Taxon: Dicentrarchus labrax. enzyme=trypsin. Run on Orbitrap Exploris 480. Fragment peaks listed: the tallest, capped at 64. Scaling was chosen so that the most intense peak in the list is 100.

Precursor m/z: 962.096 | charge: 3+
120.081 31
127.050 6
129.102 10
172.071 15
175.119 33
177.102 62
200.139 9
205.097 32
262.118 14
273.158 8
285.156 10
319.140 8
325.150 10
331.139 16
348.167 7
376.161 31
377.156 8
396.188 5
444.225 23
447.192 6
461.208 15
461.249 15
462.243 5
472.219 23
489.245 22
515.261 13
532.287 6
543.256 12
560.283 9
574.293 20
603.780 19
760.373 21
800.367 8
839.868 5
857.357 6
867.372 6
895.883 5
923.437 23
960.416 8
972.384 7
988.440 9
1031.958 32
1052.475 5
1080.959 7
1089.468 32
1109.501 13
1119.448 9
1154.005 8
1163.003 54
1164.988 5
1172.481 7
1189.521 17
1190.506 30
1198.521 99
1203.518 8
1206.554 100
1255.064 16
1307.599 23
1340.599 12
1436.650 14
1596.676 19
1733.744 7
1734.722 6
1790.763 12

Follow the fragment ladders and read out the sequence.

Neutral precursor mass: 2883.266 Da, from m/z 962.096 at charge 3+.

Reading the y ions from the C-terminus, with water plus a proton (19.018) as the start:
y1 175.119: +156.101 = R
y(n) 461.208: +286.089 = a gap that this step does not resolve
y(n) 574.293: +113.085 = L/I
y(n) 760.373: +186.080 = W
y(n) 923.437: +163.064 = Y
y(n) 1052.475: +129.038 = E
y(n) 1109.501: +57.026 = G
y(n) 1206.554: +97.053 = P
y(n) 1307.599: +101.045 = T
y(n) 1436.650: +129.051 = E
y(n) 1596.676: +160.026 = C(+57.02)
y(n) 1733.744: +137.068 = H
y(n) 1790.763: +57.019 = G
What remains between the final y ion and the whole peptide (MH+)? 1093.51 = a gap that this step does not resolve

The b-ion series, read from the N-terminus, with a start of 1.007 (one proton):
b2 205.097: +204.090 = a gap consistent with F + G
b3 262.118: +57.021 = G
b4 376.161: +114.043 = N
b5 489.245: +113.084 = L/I
b6 560.283: +71.038 = A

b 560.283 plus y 1790.763 differs from the neutral mass plus two protons by 534.23 = a gap that this step does not resolve

These steps get as far as [204.090]GNLA[534.23]GHC[Carbamidomethyl]ETPGEYWL[286.089]R, leaving the gaps open. Any L could be I.

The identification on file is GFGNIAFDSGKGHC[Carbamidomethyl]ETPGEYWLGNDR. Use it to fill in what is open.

The gap of 204.090 is GF, calculated 204.090.
The gap of 534.23 is FDSGK, calculated 534.244.
The gap of 286.089 is GND, calculated 286.091.
Its calculated mass is 2883.267 Da, and the precursor gives 2883.266.

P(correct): 0.99
Ion assignments: 175.12 (y1); 461.21 (y4); 574.29 (y5); 760.37 (y6); 923.44 (y7); 1052.48 (y8); 1109.50 (y9); 1206.55 (y10); 603.78 (y10++); 1307.60 (y11); 1436.65 (y12); 1596.68 (y13); 1733.74 (y14); 867.37 (y14++); 1790.76 (y15); 895.88 (y15++); 988.44 (y17++); 1031.96 (y18++); 1089.47 (y19++); 1163.00 (y20++); 1198.52 (y21++); 1255.06 (y22++); 1340.60 (y24++); 205.10 (b2); 262.12 (b3); 376.16 (b4); 489.25 (b5); 560.28 (b6); 839.87 (b16++); 1189.52 (y10-NH3); 1080.96 (y19-NH3++); 1154.01 (y20-H2O++); 472.22 (b5-NH3); 543.26 (b6-NH3); 177.10 (a2); 348.17 (a4); 461.25 (a5); 532.29 (a6); 172.07 (int GN); 273.16 (int SGK); 285.16 (int GNI); 319.14 (int FGN); 120.08 (imm F)